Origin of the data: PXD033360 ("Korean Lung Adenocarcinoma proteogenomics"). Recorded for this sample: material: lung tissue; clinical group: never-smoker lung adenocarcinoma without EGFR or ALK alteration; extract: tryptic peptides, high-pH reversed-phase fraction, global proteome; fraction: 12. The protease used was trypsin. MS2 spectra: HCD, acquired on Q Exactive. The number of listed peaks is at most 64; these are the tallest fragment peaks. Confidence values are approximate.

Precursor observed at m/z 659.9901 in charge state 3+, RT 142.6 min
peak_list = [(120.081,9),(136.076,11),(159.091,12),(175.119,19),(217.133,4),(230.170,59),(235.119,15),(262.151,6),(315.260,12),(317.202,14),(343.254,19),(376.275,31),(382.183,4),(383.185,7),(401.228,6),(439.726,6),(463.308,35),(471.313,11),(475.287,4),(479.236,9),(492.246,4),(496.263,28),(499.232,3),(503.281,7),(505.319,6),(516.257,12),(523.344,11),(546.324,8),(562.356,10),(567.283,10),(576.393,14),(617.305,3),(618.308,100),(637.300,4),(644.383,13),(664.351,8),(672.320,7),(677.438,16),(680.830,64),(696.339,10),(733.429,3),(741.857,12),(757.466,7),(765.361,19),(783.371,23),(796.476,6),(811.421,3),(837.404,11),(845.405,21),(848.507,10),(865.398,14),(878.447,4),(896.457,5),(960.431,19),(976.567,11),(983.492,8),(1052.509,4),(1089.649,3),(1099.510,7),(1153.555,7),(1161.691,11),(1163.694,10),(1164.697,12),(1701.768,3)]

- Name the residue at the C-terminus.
  Arginine, written R.

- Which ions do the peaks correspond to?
  y1 (175.12) | y2 (262.15) | y4 (496.26) | y6 (845.41) | y7 (960.43) | y10++ (680.83) | b1 (317.20) | b2 (503.28) | b3 (618.31) | b7++ (567.28) | b9++ (741.86) | y3-NH3 (382.18) | y4-NH3 (479.24) | y8-NH3 (1099.51) | y10-NH3++ (672.32) | a2 (475.29) | int. PH (235.12) | int. PFR (401.23) | int. DPFR (516.26) | int. PFRDWY (865.40) | immonium F (120.08) | immonium Y (136.08) | immonium W (159.09) | intact tag (230.17)

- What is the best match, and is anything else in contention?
  [TMT6plex]-SWDPFRDWYPHSR (confidence 99%)

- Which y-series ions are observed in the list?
  y1, y2, y4, y6, y7 and y10.

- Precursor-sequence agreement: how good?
  We calculate m/z 659.9901, so the error is 0.0 ppm.

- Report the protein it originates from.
  Heat shock protein beta-1 (HSPB1, P04792), residues 15 to 27.

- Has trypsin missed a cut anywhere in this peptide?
  It contains 1, located after R6.